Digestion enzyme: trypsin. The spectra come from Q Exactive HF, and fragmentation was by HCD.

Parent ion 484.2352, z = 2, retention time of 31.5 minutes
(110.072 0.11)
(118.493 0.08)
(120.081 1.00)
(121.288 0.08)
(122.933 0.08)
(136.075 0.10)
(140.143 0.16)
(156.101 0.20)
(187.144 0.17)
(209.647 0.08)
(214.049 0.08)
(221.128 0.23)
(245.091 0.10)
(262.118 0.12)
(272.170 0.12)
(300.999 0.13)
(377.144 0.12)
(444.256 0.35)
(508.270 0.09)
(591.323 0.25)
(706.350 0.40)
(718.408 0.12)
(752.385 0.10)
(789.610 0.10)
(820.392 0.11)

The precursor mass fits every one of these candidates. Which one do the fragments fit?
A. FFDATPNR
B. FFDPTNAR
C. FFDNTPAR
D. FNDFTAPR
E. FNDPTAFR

Final answer: D, FNDFTAPR. For the b and y ions, the match counts are 1 for A, 1 for B, 2 for C, 7 for D and 5 for E.

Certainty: 99%
Fragment matches:
272.17: y(2)
444.26: y(4)
591.32: y(5)
706.35: y(6)
820.39: y(7)
262.12: b(2)
377.14: b(3)
245.09: b(2)-NH3
120.08: F immonium